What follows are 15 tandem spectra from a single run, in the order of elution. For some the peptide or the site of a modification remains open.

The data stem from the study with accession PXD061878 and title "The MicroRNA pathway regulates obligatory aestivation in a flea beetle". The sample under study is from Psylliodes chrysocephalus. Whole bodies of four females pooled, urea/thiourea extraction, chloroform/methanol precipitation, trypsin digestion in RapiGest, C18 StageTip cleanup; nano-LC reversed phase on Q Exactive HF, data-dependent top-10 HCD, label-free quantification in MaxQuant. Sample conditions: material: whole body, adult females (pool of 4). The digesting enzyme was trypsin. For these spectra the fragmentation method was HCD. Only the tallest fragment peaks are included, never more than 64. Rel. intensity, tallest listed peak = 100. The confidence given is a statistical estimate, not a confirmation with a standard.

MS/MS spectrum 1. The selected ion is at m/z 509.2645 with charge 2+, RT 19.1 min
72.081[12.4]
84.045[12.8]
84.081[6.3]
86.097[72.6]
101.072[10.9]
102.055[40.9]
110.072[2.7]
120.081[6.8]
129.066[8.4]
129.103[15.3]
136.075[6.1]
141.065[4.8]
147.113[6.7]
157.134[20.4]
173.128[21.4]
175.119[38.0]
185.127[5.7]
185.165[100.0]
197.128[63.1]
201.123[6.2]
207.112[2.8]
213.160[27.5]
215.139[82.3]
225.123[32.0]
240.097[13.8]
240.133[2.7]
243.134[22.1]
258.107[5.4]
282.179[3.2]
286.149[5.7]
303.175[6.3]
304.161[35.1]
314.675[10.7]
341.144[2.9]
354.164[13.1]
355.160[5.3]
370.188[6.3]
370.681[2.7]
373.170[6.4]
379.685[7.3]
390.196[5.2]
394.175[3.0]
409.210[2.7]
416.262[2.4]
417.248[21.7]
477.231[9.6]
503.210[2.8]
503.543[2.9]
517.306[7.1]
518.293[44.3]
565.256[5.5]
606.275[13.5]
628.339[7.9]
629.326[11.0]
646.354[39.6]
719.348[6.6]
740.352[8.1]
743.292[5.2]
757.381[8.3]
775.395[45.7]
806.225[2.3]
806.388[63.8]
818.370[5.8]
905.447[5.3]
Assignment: EIEQKNEK
Confidence: 0.85
Also possible: none of these - 0.15
Peak identities: 215.139 is a2, 86.097 is immonium L/I, 775.395 is y6, 518.293 is y4, 102.055 is a1, 646.354 is y5, 225.123 is b2-H2O, 243.134 is b2, 129.103 is y1-H2O, 240.097 is int(EQ-H2O), 354.164 is b3-H2O, 84.045 is immonium E-H2O, 629.326 is y5-NH3, 101.072 is immonium Q, 314.675 is y5-H2O++, 757.381 is y6-H2O, 379.685 is y6-NH3++, 147.113 is y1, 373.170 is y3-NH3, 84.081 is immonium K-NH3, 258.107 is int(EQ), 390.196 is y3

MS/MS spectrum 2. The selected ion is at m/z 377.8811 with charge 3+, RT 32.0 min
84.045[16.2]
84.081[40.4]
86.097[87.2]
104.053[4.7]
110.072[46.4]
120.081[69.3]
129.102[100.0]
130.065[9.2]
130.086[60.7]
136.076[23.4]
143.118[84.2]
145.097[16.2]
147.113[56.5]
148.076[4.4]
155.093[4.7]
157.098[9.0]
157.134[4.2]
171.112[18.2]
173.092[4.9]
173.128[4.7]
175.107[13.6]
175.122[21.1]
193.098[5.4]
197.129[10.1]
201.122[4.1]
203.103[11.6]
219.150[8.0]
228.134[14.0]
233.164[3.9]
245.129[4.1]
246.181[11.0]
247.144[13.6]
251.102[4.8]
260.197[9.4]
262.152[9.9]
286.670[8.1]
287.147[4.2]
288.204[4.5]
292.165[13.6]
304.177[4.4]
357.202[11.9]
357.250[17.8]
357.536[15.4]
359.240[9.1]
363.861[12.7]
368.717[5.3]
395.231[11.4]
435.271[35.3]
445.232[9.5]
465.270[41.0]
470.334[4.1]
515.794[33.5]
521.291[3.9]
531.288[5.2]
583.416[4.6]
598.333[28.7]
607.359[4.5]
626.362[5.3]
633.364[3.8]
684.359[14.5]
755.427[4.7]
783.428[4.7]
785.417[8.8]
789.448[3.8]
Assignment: TTFRPPWVK
Confidence: 0.80
Also possible: none of these - 0.20
Peak identities: 129.102 is y1-H2O, 120.081 is immonium F, 130.086 is y1-NH3, 147.113 is y1, 465.270 is y7++, 84.081 is immonium K-NH3, 515.794 is y8++, 175.107 is a2, 203.103 is b2, 246.181 is y2, 626.362 is y5, 245.129 is b4-NH3++

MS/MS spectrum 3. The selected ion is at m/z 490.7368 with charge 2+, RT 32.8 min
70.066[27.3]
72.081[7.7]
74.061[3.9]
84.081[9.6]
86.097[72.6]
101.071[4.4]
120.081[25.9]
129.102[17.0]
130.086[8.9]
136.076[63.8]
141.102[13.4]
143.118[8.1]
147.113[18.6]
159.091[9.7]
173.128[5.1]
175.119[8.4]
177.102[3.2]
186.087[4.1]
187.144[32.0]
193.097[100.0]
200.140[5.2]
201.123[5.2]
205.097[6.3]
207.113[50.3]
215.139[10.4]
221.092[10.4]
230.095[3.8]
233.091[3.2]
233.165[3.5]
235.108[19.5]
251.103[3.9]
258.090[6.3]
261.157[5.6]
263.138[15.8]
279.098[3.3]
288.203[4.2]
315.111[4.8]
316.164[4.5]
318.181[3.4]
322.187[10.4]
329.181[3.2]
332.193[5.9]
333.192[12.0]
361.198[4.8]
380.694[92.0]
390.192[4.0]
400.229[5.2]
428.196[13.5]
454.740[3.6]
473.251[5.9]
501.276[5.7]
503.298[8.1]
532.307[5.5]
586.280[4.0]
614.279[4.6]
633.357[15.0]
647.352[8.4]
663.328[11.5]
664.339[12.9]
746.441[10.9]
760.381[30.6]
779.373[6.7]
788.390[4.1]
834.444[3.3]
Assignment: GYPC[Carbamidomethyl]GLWK
Confidence: 0.85
Also possible: none of these - 0.15
Peak identities: 193.097 is a2, 380.694 is y6++, 86.097 is immonium L/I, 136.076 is immonium Y, 760.381 is y6, 70.066 is immonium P, 147.113 is y1, 129.102 is y1-H2O, 428.196 is int(PC[Carbamidomethyl]GL), 333.192 is y2, 663.328 is y5, 221.092 is b2, 159.091 is immonium W, 84.081 is immonium K-NH3, 130.086 is y1-NH3, 503.298 is y4, 258.090 is int(PC[Carbamidomethyl]), 315.111 is int(PC[Carbamidomethyl]G), 614.279 is int(PC[Carbamidomethyl]GLW), 316.164 is y2-NH3, 230.095 is int(PC[Carbamidomethyl]-CO)
Further peaks fit a co-eluting peptide: FGLYTPGAR, 2+, precursor 491.26. Ions: 175.119 is y1, 205.097 is b2, 318.181 is b3, 400.229 is y4, 501.276 is y5, 664.339 is y6, 834.444 is y8

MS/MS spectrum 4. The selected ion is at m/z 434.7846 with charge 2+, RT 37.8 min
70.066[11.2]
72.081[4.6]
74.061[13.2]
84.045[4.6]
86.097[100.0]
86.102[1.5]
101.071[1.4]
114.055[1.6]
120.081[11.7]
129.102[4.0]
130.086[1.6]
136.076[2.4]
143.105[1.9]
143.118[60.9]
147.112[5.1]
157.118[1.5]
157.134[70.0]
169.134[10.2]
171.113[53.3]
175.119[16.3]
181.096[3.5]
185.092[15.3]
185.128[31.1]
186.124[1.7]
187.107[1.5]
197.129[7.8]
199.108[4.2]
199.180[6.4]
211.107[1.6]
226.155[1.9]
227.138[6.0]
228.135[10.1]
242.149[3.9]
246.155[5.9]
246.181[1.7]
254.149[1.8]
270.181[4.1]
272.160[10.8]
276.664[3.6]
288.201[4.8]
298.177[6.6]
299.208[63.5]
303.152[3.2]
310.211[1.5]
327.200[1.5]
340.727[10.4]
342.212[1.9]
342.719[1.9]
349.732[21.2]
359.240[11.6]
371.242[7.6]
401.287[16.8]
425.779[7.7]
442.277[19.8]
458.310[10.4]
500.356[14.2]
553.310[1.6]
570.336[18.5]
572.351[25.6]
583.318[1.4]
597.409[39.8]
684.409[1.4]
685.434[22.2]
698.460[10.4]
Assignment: GITPVLLR
Confidence: 0.90
Peak identities: 86.097 is immonium L/I, 299.208 is y5++, 143.118 is a2, 171.113 is b2, 597.409 is y5, 349.732 is y6++, 401.287 is y3, 175.119 is y1, 500.356 is y4, 74.061 is immonium T, 70.066 is immonium P, 272.160 is b3, 698.460 is y6, 340.727 is y6-H2O++, 169.134 is int(PV-CO), 197.129 is int(PV), 425.779 is prec-H2O++, 298.177 is int(TPV), 288.201 is y2, 72.081 is immonium V, 199.108 is int(TP), 181.096 is int(TP-H2O), 254.149 is b3-H2O, 310.211 is int(PVL)
Further peaks fit a co-eluting peptide: AIINVLAR, 2+, precursor 435.28. Ions: 185.128 is b2, 246.155 is y2, 359.240 is y3, 458.310 is y4, 572.351 is y5, 685.434 is y6

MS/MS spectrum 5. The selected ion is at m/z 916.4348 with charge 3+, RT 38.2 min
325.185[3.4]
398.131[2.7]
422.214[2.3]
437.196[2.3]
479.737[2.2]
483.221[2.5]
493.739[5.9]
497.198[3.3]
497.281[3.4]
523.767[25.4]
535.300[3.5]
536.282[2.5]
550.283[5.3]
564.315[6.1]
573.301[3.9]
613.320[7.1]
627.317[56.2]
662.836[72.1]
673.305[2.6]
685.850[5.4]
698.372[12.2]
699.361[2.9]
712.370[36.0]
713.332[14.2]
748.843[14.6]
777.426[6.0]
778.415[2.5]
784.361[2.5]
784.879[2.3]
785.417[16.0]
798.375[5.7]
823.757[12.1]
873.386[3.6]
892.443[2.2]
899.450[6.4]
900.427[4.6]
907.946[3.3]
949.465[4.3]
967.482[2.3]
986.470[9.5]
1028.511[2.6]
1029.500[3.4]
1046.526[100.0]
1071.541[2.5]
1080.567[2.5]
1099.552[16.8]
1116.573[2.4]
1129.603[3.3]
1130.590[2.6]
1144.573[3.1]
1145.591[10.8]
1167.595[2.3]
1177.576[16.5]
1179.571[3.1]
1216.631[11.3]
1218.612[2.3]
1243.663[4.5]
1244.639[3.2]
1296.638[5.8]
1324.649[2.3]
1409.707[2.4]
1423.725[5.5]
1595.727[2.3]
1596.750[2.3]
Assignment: not identified

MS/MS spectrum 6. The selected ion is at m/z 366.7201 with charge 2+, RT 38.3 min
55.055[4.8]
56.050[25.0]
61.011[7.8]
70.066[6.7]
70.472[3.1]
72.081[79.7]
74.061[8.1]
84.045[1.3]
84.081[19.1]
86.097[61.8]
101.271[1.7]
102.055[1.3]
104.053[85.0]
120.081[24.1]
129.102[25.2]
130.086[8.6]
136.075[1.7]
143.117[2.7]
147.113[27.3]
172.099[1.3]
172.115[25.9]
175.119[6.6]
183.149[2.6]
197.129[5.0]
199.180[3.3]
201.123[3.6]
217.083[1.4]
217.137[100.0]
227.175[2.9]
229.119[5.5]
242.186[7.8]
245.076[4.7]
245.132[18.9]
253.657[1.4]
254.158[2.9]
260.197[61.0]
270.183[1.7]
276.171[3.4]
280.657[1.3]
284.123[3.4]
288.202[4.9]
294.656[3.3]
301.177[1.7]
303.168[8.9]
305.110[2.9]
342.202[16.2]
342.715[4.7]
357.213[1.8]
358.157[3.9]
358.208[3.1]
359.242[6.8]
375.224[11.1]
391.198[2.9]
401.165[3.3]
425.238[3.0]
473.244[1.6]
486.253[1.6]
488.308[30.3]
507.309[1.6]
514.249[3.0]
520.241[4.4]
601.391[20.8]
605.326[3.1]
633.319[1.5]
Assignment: none found

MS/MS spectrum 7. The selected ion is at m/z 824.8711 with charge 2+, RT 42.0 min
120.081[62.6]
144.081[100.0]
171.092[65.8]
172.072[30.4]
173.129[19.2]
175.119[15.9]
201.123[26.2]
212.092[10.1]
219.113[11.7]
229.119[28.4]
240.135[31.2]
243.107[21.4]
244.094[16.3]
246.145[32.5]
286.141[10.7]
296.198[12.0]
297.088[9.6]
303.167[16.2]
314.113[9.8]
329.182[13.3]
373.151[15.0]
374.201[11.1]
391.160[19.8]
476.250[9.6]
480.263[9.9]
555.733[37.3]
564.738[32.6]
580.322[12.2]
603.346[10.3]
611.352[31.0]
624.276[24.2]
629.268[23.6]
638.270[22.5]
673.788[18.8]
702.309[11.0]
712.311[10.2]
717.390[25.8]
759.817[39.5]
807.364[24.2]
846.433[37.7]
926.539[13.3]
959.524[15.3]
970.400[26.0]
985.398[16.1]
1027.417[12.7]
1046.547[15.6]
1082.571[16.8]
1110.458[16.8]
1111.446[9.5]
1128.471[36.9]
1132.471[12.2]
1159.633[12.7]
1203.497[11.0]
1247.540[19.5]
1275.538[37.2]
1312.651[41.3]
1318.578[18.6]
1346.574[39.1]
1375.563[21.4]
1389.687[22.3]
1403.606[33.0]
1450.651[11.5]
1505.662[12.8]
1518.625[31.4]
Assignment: none found

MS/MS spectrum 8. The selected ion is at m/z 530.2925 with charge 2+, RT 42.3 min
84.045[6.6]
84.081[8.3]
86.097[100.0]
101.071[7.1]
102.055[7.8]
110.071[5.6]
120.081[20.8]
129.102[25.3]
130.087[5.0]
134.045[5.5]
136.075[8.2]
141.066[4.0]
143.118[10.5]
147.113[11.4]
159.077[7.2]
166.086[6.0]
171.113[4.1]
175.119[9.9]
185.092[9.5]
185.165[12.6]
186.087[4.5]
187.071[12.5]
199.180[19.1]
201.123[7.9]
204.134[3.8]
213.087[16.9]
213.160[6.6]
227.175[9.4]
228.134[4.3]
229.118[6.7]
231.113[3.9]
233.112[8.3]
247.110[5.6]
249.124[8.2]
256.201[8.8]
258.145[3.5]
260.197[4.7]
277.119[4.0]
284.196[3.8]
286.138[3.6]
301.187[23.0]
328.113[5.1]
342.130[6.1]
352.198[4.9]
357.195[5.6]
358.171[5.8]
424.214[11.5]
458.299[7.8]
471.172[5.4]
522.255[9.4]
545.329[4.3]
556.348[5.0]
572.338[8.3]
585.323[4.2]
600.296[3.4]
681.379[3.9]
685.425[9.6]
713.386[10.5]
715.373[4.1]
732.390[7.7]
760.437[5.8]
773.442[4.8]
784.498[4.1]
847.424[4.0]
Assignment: GELGFAALPGK
Confidence: 0.70
Also possible: none of these - 0.30
Peak identities: 86.097 is immonium L/I, 129.102 is y1-H2O, 301.187 is y3, 120.081 is immonium F, 187.071 is b2, 147.113 is y1, 84.081 is immonium K-NH3, 102.055 is immonium E, 159.077 is a2, 84.045 is immonium E-H2O, 760.437 is y8, 556.348 is y6, 130.087 is y1-NH3, 204.134 is y2

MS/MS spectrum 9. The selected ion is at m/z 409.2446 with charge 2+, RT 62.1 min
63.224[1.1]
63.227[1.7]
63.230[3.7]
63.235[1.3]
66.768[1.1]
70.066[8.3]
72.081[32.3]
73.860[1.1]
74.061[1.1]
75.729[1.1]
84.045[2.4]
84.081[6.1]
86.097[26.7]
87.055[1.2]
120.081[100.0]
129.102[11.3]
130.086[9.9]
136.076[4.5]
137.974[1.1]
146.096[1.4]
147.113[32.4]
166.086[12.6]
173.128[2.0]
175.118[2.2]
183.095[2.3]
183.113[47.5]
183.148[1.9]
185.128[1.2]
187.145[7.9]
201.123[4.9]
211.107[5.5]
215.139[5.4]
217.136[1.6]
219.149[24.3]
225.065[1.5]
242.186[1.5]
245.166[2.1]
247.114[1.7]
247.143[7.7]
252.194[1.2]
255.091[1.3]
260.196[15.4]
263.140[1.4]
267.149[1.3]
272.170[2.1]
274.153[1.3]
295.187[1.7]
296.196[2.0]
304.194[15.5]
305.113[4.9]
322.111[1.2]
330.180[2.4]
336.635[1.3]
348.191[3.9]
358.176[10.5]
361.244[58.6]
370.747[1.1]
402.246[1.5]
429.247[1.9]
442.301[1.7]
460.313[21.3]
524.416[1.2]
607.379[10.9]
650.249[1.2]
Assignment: [Gln->pyro-Glu]-QVFVTLK
Confidence: 0.80
Also possible: none of these - 0.20
Peak identities: 120.081 is immonium F, 361.244 is y3, 183.113 is a2, 147.113 is y1, 72.081 is immonium V, 86.097 is immonium L/I, 219.149 is int(VF-CO), 460.313 is y4, 304.194 is y5++, 260.196 is y2, 129.102 is y1-H2O, 607.379 is y5, 358.176 is b3, 130.086 is y1-NH3, 187.145 is int(TL-CO), 247.143 is int(VF), 84.081 is immonium K-NH3, 211.107 is b2, 215.139 is int(TL), 201.123 is int(VT), 348.191 is int(FVT), 84.045 is a1, 330.180 is a3, 173.128 is int(VT-CO), 295.187 is y5-H2O++, 442.301 is y4-H2O, 242.186 is y2-H2O, 74.061 is immonium T

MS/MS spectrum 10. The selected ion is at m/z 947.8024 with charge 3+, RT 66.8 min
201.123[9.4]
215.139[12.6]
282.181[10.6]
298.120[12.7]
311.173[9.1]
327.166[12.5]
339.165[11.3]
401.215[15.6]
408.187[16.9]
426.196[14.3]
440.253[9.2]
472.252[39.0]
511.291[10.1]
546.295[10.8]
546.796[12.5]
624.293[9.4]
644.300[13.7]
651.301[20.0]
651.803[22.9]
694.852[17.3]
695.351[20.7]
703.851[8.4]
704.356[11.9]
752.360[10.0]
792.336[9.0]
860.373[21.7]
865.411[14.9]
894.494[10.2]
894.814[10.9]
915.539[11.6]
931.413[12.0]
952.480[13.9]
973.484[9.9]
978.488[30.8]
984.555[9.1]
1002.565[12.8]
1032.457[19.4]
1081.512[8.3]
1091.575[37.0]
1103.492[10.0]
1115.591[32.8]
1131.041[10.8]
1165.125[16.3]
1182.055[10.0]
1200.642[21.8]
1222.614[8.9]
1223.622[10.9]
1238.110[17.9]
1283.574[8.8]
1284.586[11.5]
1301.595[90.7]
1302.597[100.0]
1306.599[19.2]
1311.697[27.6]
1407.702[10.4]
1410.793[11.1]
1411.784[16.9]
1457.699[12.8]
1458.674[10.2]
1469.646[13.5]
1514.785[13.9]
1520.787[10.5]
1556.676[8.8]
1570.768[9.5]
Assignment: no reliable match

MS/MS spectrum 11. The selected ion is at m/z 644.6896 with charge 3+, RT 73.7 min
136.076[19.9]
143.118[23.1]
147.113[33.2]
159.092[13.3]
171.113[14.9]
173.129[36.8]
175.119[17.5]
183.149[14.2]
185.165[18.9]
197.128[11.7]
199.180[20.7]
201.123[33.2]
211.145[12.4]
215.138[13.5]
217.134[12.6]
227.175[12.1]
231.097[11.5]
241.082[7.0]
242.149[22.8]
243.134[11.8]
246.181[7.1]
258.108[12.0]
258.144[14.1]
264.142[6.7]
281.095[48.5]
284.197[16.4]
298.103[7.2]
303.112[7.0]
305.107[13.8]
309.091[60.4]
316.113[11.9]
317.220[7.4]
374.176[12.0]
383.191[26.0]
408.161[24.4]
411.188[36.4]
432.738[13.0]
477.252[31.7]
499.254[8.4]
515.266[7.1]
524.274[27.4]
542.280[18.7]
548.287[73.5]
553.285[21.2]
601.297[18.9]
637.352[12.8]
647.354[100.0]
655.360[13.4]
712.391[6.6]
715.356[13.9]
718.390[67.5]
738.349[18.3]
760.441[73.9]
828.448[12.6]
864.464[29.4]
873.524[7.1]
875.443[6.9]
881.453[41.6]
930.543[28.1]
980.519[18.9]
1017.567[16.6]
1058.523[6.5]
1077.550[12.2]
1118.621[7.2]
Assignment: unknown

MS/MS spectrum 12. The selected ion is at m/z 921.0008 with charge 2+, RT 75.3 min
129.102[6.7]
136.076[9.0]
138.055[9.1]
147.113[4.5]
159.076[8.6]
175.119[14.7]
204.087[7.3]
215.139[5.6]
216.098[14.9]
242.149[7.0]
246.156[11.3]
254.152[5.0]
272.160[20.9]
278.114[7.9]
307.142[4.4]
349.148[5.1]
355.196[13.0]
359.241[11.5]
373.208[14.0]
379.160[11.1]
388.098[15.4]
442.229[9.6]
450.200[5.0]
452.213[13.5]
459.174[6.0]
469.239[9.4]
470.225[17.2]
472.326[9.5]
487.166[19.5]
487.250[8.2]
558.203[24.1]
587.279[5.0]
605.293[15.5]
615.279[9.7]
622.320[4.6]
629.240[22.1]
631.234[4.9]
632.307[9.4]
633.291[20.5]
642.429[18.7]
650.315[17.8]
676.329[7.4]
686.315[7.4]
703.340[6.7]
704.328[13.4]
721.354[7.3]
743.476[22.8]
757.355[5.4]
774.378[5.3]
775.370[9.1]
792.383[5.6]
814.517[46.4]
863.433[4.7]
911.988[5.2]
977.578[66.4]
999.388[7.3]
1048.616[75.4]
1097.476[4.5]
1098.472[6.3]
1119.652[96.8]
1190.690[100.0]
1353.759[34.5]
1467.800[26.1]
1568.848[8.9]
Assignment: unidentified

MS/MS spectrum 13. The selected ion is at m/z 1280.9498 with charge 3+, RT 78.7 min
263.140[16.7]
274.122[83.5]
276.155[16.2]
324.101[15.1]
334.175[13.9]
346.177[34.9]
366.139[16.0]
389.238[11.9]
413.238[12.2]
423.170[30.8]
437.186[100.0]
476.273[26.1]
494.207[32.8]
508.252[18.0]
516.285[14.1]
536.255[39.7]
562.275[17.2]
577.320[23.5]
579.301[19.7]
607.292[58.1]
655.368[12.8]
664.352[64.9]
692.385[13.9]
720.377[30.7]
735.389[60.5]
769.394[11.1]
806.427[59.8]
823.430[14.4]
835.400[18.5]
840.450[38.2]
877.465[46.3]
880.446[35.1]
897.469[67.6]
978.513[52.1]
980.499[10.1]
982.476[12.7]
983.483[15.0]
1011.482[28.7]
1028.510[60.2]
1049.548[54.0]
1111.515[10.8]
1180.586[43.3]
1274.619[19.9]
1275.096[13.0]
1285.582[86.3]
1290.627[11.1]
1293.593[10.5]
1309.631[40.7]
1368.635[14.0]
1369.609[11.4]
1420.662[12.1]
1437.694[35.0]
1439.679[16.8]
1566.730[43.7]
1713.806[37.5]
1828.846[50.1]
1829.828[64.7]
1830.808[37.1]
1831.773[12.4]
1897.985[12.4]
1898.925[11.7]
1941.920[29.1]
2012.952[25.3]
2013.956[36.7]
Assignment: unknown

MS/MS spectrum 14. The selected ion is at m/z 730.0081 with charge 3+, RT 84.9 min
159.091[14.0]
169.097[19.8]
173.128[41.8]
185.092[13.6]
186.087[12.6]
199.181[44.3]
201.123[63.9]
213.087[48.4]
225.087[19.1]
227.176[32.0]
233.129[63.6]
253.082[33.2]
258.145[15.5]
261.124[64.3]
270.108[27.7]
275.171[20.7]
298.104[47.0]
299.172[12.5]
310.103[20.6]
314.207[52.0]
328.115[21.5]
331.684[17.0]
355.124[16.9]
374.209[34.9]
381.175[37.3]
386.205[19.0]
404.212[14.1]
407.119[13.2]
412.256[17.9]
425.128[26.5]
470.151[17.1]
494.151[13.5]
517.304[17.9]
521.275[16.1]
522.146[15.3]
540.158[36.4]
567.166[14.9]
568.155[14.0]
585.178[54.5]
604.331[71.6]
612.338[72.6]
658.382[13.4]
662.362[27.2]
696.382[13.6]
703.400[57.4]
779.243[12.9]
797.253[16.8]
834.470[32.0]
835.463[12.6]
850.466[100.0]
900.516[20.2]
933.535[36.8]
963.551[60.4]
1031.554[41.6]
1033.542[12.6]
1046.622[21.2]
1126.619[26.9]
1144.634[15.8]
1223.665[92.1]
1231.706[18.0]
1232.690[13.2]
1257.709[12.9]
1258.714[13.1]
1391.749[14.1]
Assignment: unassigned

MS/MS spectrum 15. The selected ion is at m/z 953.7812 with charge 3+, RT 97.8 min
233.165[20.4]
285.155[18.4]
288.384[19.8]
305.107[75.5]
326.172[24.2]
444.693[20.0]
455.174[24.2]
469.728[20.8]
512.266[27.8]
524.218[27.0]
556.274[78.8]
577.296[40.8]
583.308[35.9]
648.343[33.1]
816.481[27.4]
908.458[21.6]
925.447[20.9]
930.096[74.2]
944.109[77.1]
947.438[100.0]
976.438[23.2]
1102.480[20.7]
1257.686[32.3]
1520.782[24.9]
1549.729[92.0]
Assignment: not identified